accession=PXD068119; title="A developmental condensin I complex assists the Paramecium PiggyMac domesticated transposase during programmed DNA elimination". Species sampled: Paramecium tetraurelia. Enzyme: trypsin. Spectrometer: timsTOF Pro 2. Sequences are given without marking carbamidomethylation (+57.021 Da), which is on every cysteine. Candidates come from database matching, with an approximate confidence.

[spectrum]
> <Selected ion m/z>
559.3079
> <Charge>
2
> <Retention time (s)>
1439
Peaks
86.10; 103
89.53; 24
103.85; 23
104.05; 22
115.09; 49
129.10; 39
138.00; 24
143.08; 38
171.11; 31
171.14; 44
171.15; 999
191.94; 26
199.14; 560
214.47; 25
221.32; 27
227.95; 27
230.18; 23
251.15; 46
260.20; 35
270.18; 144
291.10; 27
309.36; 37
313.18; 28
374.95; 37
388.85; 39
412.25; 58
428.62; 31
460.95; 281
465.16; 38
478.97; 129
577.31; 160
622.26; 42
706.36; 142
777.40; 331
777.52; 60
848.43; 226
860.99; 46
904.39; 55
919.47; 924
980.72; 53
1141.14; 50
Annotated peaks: y2 at 260.20, y5 at 577.31, y6 at 706.36, y7 at 777.40, y8 at 848.43, y9 at 919.47, b2 at 199.14, b3 at 270.18, b5 at 412.25, y1-H2O at 129.10, a2 at 171.15, internal AA-CO at 115.09, internal AA at 143.08, internal VA at 171.11, imm L/I at 86.10
Peptide: VVAAAESTELK
Probability correct: 99%
Modifications: none
Elemental formula: C48H84N12O18
Calculated monoisotopic mass: 1116.6027 Da
Error: -1.3 ppm
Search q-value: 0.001
Residues the ladder does not order: S7-E9, L10-K11